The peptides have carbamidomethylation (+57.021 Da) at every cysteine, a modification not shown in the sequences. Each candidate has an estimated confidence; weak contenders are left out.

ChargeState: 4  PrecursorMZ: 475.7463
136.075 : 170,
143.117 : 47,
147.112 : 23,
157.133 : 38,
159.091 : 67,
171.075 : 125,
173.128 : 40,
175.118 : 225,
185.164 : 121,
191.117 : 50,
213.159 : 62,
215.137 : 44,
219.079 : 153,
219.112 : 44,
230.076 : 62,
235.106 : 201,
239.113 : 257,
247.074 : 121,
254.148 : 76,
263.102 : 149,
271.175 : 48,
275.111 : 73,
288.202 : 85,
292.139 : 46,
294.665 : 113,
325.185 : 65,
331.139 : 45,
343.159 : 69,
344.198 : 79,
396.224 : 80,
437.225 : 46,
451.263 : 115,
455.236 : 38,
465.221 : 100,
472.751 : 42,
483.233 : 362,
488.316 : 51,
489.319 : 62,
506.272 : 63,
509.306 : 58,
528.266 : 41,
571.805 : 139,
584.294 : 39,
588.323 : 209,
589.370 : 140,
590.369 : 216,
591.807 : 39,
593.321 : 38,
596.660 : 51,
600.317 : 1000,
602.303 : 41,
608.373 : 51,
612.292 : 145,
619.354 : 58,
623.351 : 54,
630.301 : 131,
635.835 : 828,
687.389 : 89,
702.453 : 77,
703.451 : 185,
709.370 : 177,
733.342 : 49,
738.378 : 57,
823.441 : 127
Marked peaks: 175.118 y1 +R, 288.202 y2 +I, 451.263 y3 +Y, 823.441 y6 +PQF, 571.805 y8++ +YR, 600.317 y9++ +G, 635.835 y10++ +A, 709.370 y11++ +F, 239.113 b2 +HT, 483.233 b4 +PF, 630.301 b5 +F, 271.175 y2-NH3, 591.807 y9-NH3++, 465.221 b4-H2O, 612.292 b5-H2O, 455.236 a4, 602.303 a5, 191.117 int FA-CO, 219.112 int FA, 136.075 imm. Y
Call: HTPFFAGYRPQFYIR
Probability: 0.99
Not ruled out: none
PTMs: none
Error: -1.0 ppm
Matched intensity: 54%
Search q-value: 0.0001

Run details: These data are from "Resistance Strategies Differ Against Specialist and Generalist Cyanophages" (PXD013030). Experimental condition: organism: Synechococcus; treatment: cyanophage infection. The digesting enzyme was trypsin. Fragmentation by HCD; spectra measured on Q Exactive.